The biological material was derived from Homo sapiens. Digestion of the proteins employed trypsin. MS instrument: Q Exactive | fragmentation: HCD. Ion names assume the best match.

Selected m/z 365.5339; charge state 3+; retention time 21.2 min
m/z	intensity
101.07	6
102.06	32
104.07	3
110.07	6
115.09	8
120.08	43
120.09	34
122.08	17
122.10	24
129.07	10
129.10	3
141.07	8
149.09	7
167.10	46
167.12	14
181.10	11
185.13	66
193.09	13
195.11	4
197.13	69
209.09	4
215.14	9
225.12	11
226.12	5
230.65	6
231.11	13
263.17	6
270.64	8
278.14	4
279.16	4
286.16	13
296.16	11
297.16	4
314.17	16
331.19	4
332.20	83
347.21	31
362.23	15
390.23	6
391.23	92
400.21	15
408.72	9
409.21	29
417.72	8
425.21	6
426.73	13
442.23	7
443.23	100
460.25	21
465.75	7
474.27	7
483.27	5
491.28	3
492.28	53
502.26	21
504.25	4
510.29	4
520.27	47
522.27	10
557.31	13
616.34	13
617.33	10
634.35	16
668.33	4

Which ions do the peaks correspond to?
185.13 -> y1, 332.20 -> y2, 460.25 -> y3, 557.31 -> y4, 279.16 -> y4++, 426.73 -> y6++, 483.27 -> y7++, 167.12 -> y1-H2O, 443.23 -> y3-NH3, 270.64 -> y4-NH3++, 668.33 -> y5-H2O, 417.72 -> y6-H2O++, 474.27 -> y7-H2O++, 225.12 -> b2-H2O, 391.23 -> b3-H2O, 520.27 -> b4-H2O, 102.06 -> a1, 215.14 -> a2, 226.12 -> internal-PQ, 296.16 -> internal-R[+10.0083]E, 101.07 -> immonium Q, 120.08 -> immonium F

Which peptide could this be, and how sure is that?
ELR[+10.0083]EPQFR[+10.0083] (high, 99%)

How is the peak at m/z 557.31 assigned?
The peak at m/z 557.31 is assigned to y4, which represents the last 4 residues (PQFR), charge 1+.